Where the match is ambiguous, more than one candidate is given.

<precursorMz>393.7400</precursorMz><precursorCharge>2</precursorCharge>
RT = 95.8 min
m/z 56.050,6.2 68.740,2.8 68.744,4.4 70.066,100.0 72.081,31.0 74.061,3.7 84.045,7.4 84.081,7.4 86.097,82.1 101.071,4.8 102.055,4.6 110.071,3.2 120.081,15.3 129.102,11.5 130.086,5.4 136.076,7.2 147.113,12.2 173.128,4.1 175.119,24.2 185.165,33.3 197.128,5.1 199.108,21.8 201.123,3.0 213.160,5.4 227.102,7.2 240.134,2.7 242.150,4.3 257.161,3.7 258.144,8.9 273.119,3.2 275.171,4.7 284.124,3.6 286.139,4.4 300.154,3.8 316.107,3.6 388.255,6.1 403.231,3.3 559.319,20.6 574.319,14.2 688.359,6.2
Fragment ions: y1 147.113, y2 275.171, y3 388.255, y5 574.319, b2 213.160, y1-H2O 129.102, y1-NH3 130.086, y2-H2O 257.161, y2-NH3 258.144, a2 185.165, int(LQ) 242.150, int(VAD) 286.139, int(ADL) 300.154, V immonium 72.081, Q-NH3 immonium 84.045, K-NH3 immonium 84.081, L/I immonium 86.097, Q immonium 101.071
Best match: LVADLQK - favoured, 65%

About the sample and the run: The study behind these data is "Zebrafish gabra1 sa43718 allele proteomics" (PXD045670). Organism: Danio rerio. Experimental condition: material: whole brain homogenate. Proteins were proteolysed with trypsin. Mass spectrometer used: Q Exactive.